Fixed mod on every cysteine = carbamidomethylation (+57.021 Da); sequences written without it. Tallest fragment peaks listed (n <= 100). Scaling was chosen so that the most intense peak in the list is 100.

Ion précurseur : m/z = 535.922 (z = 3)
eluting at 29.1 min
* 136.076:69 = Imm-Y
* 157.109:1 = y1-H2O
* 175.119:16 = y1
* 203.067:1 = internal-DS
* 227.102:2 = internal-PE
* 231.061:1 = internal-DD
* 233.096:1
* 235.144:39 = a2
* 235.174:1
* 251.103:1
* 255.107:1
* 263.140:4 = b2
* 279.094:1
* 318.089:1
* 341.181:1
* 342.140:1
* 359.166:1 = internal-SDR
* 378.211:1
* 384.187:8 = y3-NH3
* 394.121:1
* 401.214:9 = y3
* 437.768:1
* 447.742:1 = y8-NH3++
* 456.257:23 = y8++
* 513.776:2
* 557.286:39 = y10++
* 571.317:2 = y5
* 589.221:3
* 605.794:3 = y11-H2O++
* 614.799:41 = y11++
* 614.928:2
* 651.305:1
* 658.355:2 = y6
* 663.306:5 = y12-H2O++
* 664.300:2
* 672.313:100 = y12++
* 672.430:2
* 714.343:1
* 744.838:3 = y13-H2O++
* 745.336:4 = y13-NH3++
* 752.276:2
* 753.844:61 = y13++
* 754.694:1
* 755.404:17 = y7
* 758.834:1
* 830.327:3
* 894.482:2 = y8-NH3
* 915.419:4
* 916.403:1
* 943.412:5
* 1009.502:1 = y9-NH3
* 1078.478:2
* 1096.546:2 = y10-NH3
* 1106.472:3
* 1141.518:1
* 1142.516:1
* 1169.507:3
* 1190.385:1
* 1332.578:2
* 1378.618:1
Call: VYDDSDRPSGIPER (99%)
PTMs: none | Molecular formula: C67H104N20O26 | Cleavages seen: 10 of 13 | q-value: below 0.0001 | Species: Homo sapiens | Specificity: one end was not made by the enzyme

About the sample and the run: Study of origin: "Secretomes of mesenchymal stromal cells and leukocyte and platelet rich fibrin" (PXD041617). Sample source (organism): Homo sapiens. Recorded for this sample: material: L-PRF conditioned medium; extract: conditioned medium, 3 kDa ultrafiltration. Enzymatic digestion was performed using trypsin. Fragment spectra were generated by HCD and measured on LTQ Orbitrap Elite.